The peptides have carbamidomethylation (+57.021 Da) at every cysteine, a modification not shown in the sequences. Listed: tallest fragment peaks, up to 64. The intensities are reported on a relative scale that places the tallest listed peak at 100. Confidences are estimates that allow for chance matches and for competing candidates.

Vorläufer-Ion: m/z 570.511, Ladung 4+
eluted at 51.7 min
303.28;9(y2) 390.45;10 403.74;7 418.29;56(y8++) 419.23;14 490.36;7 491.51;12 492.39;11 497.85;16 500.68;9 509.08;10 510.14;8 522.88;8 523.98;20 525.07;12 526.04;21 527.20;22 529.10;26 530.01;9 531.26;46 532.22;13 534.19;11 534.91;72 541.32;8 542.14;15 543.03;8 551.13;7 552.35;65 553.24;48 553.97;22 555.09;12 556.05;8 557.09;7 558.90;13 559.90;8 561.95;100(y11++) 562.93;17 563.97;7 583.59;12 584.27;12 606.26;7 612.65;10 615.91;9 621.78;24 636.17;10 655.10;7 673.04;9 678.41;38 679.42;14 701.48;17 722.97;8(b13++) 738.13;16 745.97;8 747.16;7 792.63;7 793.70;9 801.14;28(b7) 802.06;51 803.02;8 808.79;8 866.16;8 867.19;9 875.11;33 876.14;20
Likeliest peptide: DM[+15.9949]HQGSELSRMGVSEASTGQR
Confidence: fair, 70%
Lower-ranked matches: DMHQGSELSRM[+15.9949]GVSEASTGQR [speculative, 10%]
Neutral mass: 2278.015 Da

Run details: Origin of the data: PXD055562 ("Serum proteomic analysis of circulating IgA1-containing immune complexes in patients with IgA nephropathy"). This one is from Homo sapiens. Proteins were cut into peptides with trypsin. Mass spectrometer used: LTQ Orbitrap Velos. Fragment tolerance: 0.5 m/z.